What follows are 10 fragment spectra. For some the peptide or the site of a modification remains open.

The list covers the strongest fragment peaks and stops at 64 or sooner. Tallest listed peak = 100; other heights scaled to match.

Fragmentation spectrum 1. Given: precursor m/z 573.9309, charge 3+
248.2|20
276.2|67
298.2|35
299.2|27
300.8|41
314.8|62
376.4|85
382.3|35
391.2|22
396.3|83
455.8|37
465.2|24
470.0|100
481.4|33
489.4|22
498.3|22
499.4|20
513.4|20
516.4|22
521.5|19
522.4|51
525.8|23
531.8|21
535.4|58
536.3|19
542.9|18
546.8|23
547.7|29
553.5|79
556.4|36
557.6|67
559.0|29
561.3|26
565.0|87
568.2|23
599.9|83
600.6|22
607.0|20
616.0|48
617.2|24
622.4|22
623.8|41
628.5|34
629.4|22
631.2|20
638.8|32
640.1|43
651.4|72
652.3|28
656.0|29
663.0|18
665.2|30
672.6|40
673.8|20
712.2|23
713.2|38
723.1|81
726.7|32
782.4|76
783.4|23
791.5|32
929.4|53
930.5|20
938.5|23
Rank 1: [+229.1629]-HNFYFMEMN[+0.9840]TR - 99%
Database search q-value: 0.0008
Ions assigned:
y2 276.2
y3 391.2
y4 522.4
y5 651.4
y6 782.4
y7 929.4
y7 2+ 465.2
y8 2+ 546.8
b2 481.4
b3 628.5
b3 2+ 314.8
b4 791.5
b4 2+ 396.3
b5 938.5
b5 2+ 470.0
b6 2+ 535.4
b7 2+ 599.9
b9 2+ 723.1
precursor-H2O 3+ 568.2
y5 isotope 652.3
y6 isotope 783.4
y7 isotope 930.5

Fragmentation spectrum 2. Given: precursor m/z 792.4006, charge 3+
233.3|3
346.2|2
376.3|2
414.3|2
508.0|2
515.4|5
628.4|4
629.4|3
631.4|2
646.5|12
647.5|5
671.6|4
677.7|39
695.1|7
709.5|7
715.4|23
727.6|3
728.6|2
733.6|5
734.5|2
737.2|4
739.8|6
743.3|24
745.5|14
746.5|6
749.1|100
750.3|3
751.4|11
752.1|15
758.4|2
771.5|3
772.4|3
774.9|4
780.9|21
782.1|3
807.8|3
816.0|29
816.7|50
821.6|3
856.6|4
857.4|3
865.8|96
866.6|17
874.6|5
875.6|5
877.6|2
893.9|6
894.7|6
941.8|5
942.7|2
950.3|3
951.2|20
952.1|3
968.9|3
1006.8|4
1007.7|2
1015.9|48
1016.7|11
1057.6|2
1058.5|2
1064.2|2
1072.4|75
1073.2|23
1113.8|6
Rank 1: [+229.1629]-AYWQVHMDQLEVGNELTL - 99%
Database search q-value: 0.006
Ions assigned:
y2 233.3
y3 346.2
y6 646.5
y7 745.5
y8 874.6
b5 877.6
b10 2+ 751.4
b11 2+ 816.0
b12 2+ 865.8
b13 2+ 893.9
b14 2+ 951.2
b15 2+ 1015.9
b16 2+ 1072.4
y6 isotope 647.5
y7 isotope 746.5

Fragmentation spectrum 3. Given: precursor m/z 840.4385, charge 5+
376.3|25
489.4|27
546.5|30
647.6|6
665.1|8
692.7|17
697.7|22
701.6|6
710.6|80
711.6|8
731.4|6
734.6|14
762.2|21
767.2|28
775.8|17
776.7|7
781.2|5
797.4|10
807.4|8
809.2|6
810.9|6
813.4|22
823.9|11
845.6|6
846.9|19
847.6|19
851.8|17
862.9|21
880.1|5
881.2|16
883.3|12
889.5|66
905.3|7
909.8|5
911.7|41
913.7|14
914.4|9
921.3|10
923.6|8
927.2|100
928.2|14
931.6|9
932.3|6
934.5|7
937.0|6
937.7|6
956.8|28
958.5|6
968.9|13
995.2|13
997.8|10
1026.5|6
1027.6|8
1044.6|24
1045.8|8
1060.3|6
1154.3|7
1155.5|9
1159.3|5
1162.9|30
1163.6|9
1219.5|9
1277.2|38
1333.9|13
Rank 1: [+229.1629]-ATEPQNC[+57.0215]HLIEGLEN[+0.9840]GSEDIDILPSGLAFISTGLK[+229.1629] - 75%; alternatively [+229.1629]-ATEPQN[+0.9840]C[+57.0215]HLIEGLENGSEDIDILPSGLAFISTGLK[+229.1629] - 10%
Ions assigned (best match):
y1 376.3
y2 489.4
y3 546.5
y4 647.6
y5 734.6
y6 847.6
y12 2+ 710.6
y13 2+ 767.2
y15 2+ 881.2
y16 2+ 937.7
y17 2+ 995.2
b10 2+ 697.7
b11 2+ 762.2
b14 2+ 911.7
b15 2+ 968.9
b16 2+ 997.8
b19 2+ 1162.9
b20 2+ 1219.5
b21 2+ 1277.2
b22 2+ 1333.9
b19-H2O 2+ 1154.3

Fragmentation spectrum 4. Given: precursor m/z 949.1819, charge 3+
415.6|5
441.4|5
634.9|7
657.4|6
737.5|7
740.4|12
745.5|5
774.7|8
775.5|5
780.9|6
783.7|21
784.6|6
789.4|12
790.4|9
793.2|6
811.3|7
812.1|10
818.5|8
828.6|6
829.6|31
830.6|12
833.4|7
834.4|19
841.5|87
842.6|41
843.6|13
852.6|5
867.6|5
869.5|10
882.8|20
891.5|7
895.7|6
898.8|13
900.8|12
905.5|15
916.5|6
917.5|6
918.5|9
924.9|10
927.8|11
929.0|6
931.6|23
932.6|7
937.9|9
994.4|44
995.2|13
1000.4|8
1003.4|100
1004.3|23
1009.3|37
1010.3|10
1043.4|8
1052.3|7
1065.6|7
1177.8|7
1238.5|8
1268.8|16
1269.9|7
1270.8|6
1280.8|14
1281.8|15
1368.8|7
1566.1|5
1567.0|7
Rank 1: SPSVTK[+229.1629]PPSGTPLSPTQLPPAGTENR - 65%
Ions assigned:
y8 841.5
y12 1280.8
y15 2+ 789.4
y20 2+ 1009.3
y22 2+ 1238.5
b6 829.6
b11 1268.8
b13 2+ 740.4
b14 1566.1
b14 2+ 783.7
b16 2+ 882.8
b18 2+ 1003.4
y10-NH3 1065.6
b14-H2O 2+ 774.7
b18-H2O 2+ 994.4
b6 isotope 830.6
y8 isotope 842.6
b11 isotope 1269.9

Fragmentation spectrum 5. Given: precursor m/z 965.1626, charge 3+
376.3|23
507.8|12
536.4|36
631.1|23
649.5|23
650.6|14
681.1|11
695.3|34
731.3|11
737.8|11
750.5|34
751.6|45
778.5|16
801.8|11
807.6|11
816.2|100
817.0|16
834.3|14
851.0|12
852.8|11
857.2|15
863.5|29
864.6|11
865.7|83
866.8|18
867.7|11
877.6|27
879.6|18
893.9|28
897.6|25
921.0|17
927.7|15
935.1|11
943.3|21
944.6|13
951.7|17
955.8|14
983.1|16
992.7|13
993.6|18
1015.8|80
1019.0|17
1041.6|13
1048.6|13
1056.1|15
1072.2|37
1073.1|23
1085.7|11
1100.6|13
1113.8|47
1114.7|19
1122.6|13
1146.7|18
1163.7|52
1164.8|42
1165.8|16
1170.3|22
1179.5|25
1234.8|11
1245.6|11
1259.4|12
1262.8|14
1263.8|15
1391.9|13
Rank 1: [+229.1629]-AYWQVHMDQLEVGNELTLC[+57.0215]K[+229.1629] isolated at M+1 - 70%; alternatively [+229.1629]-AYWQVHMDQLEVGN[+0.9840]ELTLC[+57.0215]K[+229.1629] - 10%; alternatively [+229.1629]-AYWQVHMDQ[+0.9840]LEVGNELTLC[+57.0215]K[+229.1629] - 5%
Ions assigned (best match):
y1 376.3
y2 536.4
y3 649.5
y4 750.5
y5 863.5
y6 992.7
y8 1163.7
y9 1262.8
y10 1391.9
b4 778.5
b5 877.6
b6 2+ 507.8
b8 2+ 631.1
b9 2+ 695.3
b10 2+ 751.6
b11 2+ 816.2
b12 2+ 865.7
b15 2+ 1015.8
b16 2+ 1072.2
b19 2+ 1259.4
y8-NH3 1146.7
b18-H2O 2+ 1170.3
y5 isotope 864.6
y8 isotope 1164.8

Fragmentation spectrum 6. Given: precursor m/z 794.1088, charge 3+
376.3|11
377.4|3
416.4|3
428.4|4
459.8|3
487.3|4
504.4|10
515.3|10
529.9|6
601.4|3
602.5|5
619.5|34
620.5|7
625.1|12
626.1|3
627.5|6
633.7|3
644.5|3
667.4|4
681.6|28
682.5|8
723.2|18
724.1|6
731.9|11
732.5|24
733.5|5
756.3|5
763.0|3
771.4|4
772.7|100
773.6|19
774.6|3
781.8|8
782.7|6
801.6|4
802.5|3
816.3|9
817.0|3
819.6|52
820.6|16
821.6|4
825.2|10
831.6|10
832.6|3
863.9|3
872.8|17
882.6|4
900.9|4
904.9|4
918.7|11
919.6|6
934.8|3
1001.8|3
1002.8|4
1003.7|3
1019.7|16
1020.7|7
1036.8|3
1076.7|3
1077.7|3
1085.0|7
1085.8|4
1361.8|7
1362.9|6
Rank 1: [+229.1629]-VVAQGFSSAN[+0.9840]GITVSLDQK[+229.1629] - 55%
Ions assigned:
y1 376.3
y2 504.4
y3 619.5
y4 732.5
y5 819.6
y7 1019.7
b2 428.4
b4 627.5
b6 831.6
b9 1076.7
b11 2+ 625.1
b12 1361.8
b12 2+ 681.6
b15 2+ 825.2
y3-H2O 601.4
y3-NH3 602.5
y5-H2O 801.6
y7-H2O 1001.8
b9-H2O 2+ 529.9
b14-H2O 2+ 772.7
b15-H2O 2+ 816.3
b16-H2O 2+ 872.8
b13-H2O 2+ or y12-H2O 2+ 723.2
y12 2+ or b13 2+ 731.9
y6 or b7 918.7
y1 isotope 377.4
y3 isotope 620.5
y4 isotope 733.5
y5 isotope 820.6
b6 isotope 832.6
y7 isotope 1020.7
b12 isotope 1362.9

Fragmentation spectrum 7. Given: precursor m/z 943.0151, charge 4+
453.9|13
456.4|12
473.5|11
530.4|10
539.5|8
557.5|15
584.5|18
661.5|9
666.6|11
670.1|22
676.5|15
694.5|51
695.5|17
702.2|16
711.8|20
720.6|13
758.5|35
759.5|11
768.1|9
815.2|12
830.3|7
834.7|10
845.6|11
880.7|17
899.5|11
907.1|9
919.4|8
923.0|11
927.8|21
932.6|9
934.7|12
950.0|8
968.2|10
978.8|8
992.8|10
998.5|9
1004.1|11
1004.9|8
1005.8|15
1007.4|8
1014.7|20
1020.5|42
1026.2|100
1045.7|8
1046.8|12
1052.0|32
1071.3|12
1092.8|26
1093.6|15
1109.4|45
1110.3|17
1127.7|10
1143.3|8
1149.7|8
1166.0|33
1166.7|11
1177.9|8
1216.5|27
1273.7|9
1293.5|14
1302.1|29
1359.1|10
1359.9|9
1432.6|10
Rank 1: [+229.1629]-IITHPNFN[+0.9840]GNTLDNDIMLIK[+229.1629]LSSPATLNSR - 50%; alternatively [+229.1629]-IITHPNFNGN[+0.9840]TLDNDIMLIK[+229.1629]LSSPATLNSR - 25%; alternatively [+229.1629]-IITHPN[+0.9840]FNGNTLDNDIMLIK[+229.1629]LSSPATLNSR - 15%; alternatively [+229.1629]-IITHPNFNGNTLDN[+0.9840]DIMLIK[+229.1629]LSSPATLNSR - 5%
Ions assigned (best match):
y6 661.5
y7 758.5
y8 845.6
y9 932.6
y10 1045.7
y11 2+ 702.2
y13 2+ 815.2
y14 2+ 880.7
y17 2+ 1052.0
y18 2+ 1109.4
y19 2+ 1166.0
y20 2+ 1216.5
y21 2+ 1273.7
y22 2+ 1302.1
y23 2+ 1359.1
y26 3+ 1026.2
y29 3+ 1143.3
b2 456.4
b3 557.5
b4 694.5
b8 2+ 584.5
b10 2+ 670.1
b11 2+ 720.6
b13 2+ 834.7
b16 2+ 1005.8
b17 2+ 1071.3
b18 2+ 1127.7
b3-H2O 539.5
b4-H2O 676.5
b8-H2O 1149.7
a4 666.6
b4 isotope 695.5
y7 isotope 759.5

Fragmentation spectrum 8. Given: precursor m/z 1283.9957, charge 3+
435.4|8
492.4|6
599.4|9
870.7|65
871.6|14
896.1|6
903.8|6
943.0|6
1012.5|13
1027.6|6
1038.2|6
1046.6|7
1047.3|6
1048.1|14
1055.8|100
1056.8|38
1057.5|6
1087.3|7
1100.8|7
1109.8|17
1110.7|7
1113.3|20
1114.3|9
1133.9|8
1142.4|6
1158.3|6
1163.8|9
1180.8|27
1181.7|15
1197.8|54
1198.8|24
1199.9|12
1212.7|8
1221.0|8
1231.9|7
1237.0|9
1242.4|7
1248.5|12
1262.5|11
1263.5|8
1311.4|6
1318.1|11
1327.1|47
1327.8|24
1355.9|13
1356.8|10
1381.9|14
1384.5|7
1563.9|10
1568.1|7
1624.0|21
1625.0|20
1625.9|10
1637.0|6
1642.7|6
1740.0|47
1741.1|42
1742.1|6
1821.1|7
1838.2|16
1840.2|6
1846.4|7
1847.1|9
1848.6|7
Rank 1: [+229.1629]-YVLTGRYDSAPATDGSGTALGWTVAWK[+229.1629]N[+0.9840]NYR - 55%; alternatively [+229.1629]-YVLTGRYDSAPATDGSGTALGWTVAWK[+229.1629]NN[+0.9840]YR - 15%
Ions assigned (best match):
y7 1181.7
y9 1381.9
y16 2+ 1027.6
y17 2+ 1055.8
y21 2+ 1248.5
y23 2+ 1327.1
b2 492.4
b8 1197.8
b8 2+ 599.4
b10 1355.9
b14 1740.0
b14 2+ 870.7
b21 2+ 1142.4
b27 2+ 1642.7
y3-NH3 435.4
y7-H2O 1163.8
y17-H2O 2+ 1047.3
y27-H2O 2+ 1563.9
b8-NH3 1180.8
b28 3+ or b21-NH3 2+ 1133.9
y11 or b13 1625.0
b8 isotope 1198.8
b10 isotope 1356.8
b14 isotope 1741.1

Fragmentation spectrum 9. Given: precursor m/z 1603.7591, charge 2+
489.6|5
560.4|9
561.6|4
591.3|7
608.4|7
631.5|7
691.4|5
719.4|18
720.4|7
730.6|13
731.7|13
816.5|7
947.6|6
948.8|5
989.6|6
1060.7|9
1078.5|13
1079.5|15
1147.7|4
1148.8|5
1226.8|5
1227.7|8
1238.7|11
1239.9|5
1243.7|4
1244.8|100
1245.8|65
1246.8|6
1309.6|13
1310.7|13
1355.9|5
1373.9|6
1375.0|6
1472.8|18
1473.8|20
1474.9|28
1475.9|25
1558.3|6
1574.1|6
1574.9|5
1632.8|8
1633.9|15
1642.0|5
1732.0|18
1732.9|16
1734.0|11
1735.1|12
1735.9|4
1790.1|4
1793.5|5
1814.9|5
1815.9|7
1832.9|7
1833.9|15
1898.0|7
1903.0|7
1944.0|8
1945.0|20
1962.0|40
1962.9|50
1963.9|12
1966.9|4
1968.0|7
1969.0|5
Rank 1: [+229.1629]-MTEQPMMC[+57.0215]AYC[+57.0215]VTEPSAGSDVAAIK[+229.1629] isolated at M+1 - 99%
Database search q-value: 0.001
Ions assigned:
y2 489.6
y3 560.4
y4 631.5
y5 730.6
y8 989.6
y9 1060.7
y10 1147.7
y11 1244.8
y12 1373.9
y13 1474.9
y14 1574.1
y15 1734.0
y17 1968.0
b3 591.3
b4 719.4
b5 816.5
b6 947.6
b7 1078.5
b8 1238.7
b9 1309.6
b10 1472.8
b11 1632.8
b12 1732.0
b13 1832.9
b14 1962.0
y11-H2O 1226.8
y11-NH3 1227.7
y12-H2O 1355.9
b13-H2O 1814.9
b13-NH3 1815.9
b14-H2O 1944.0
b14-NH3 1945.0
a4 691.4
y3 isotope 561.6
b4 isotope 720.4
b8 isotope 1239.9
y11 isotope 1245.8
b9 isotope 1310.7
y12 isotope 1375.0
b10 isotope 1473.8
y13 isotope 1475.9
y14 isotope 1574.9
b12 isotope 1732.9
y15 isotope 1735.1
b14 isotope 1962.9
y17 isotope 1969.0

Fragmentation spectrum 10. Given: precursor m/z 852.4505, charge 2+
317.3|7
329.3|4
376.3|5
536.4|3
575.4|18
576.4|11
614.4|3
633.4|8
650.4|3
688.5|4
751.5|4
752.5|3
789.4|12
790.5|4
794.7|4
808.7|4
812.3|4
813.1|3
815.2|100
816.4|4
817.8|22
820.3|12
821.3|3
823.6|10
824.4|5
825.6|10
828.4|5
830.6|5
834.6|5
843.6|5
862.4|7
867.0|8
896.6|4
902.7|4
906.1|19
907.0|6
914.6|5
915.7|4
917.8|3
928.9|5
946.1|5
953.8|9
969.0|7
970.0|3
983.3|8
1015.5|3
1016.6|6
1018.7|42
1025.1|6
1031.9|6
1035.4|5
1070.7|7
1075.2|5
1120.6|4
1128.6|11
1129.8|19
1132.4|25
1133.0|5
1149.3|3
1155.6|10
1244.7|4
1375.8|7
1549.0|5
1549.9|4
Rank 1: [+229.1629]-VMDLTYTNC[+57.0215]K[+229.1629] isolated at M+1 - 90%
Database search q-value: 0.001
Ions assigned:
y1 376.3
y2 536.4
y3 650.4
y4 751.5
y5 914.6
y6 1015.5
y7 1128.6
b1 329.3
b3 575.4
b4 688.5
b5 789.4
y3-NH3 633.4
y5-H2O 896.6
b7-H2O 1035.4
b5 isotope 790.5

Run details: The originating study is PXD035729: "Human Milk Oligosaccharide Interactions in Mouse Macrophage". The sample was sourced from Mus musculus. Experimental condition: strain: RAW 264.7; material: macrophage cells; extract: streptavidin enrichment of probe-crosslinked proteins. Proteins were cut into peptides with trypsin. Fragmentation type: CID. Fragment m/z values are accurate only to about 0.5.